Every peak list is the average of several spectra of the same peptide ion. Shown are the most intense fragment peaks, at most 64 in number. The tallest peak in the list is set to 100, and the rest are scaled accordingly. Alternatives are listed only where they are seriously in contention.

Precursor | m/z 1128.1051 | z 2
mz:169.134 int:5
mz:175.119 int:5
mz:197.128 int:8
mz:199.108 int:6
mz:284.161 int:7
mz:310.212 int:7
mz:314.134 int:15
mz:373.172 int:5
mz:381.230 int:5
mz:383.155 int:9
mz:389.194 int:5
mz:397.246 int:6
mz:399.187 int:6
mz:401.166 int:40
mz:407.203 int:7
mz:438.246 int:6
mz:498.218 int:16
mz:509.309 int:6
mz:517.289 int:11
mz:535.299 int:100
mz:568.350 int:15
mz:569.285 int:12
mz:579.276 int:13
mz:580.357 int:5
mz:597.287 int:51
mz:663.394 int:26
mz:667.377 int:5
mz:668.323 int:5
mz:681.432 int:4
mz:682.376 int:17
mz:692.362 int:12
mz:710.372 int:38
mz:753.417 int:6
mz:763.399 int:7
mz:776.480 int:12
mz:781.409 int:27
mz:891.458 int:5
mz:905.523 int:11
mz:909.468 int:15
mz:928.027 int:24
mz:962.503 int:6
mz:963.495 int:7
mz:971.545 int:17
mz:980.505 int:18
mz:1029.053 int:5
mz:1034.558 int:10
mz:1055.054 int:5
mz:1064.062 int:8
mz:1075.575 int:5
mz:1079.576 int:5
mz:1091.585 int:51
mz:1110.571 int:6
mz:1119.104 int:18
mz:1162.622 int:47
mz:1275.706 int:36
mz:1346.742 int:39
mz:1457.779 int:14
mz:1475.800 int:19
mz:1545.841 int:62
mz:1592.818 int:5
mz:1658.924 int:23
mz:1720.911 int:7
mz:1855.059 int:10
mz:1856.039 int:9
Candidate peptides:
1) PTDSPVIAQALAGEEIKPGPHK - 99%
Calculated monoisotopic mass: 2254.1957 Da | Bond coverage: 19 of 21 | From protein: Cysteine synthase A (cysK, P0ABK5) | Organism: Escherichia coli | Stretches of unproven order: G19-H21
Labelled peaks:
mz,ion
438.25,y4
535.30,y5
663.39,y6
776.48,y7
905.52,y8
1034.56,y9
1091.59,y10
1162.62,y11
1275.71,y12
1346.74,y13
1545.84,y15
1658.92,y16
1855.06,y18
928.03,y18 2+
971.55,y19 2+
1029.05,y20 2+
1079.58,y21 2+
199.11,b2
314.13,b3
401.17,b4
498.22,b5
597.29,b6
710.37,b7
781.41,b8
909.47,b9
980.51,b10
1592.82,b16
1720.91,b17
1055.05,b21 2+
1457.78,y14-NH3
383.16,b4-H2O
579.28,b6-H2O
692.36,b7-H2O
763.40,b8-H2O
891.46,b9-H2O
962.50,b10-H2O
1075.58,b11-H2O
373.17,a4
569.29,a6
682.38,a7
753.42,a8
1119.10,precursor-H2O 2+
169.13,int. PV-CO
197.13,int. PV
284.16,int. SPV
310.21,int. PVI
389.19,int. PGPH
397.25,int. SPVI
399.19,int. DSPV
509.31,int. PVIAQ
963.50,b10-H2O isotope
1856.04,y18 isotope

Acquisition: The material is from Escherichia coli. Frag. method: HCD.